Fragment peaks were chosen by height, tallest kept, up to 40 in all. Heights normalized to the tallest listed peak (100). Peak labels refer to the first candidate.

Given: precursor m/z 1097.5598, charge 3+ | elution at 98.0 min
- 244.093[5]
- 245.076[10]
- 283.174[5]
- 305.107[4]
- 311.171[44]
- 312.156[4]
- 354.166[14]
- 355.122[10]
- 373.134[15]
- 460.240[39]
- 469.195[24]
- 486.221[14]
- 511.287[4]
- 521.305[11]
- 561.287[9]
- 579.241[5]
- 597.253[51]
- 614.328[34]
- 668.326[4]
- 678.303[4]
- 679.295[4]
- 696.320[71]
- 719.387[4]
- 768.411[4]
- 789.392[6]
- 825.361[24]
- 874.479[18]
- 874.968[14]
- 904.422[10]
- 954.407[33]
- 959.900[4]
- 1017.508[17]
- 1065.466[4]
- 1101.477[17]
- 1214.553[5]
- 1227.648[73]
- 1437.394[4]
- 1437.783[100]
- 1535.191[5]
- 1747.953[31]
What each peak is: 244.093 [int(DQ)] | 245.076 [int(ED)] | 311.171 [int(PNV)] | 354.166 [b3] | 355.122 [int(EDQ-H2O)] | 373.134 [int(EDQ)] | 460.240 [y4] | 469.195 [b4] | 486.221 [int(IEDQ)] | 521.305 [int(PNVPI)] | 561.287 [y5] | 579.241 [b5-H2O] | 597.253 [b5] | 614.328 [y11^2+] | 668.326 [a6] | 678.303 [b6-H2O] | 679.295 [b6-NH3] | 696.320 [b6] | 789.392 [y7] | 825.361 [b7] | 874.479 [y16^2+] | 904.422 [y8] | 954.407 [b8] | 1017.508 [y9] | 1101.477 [b9] | 1214.553 [b10] | 1227.648 [y11] | 1437.783 [y13] | 1747.953 [y16]
Rank 1: [Gln->pyro-Glu]-QIEDQVEEFLESLPNVPIPILDDLTPSEK (near certain)
Modified residues: cyclisation to pyroglutamate on the N-terminus
Formula: C148H232N32O52
Calculated monoisotopic mass: 3289.6493 Da
Precursor error: +2.5 ppm
Share of listed intensity explained: 93%
Bond coverage: 16 of 28
From protein: Uncharacterized protein (PSYICH_LOCUS12173, A0A9P0GI75)
Residues: 87-115
Protein's organism: Psylliodes chrysocephalus
Neutral mass: 3289.658 Da

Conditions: The sample derives from Psylliodes chrysocephalus. Conditions of this sample: material: whole body, adult females (pool of 4). The proteins had been digested by trypsin. MS2 spectra: HCD, acquired on Q Exactive.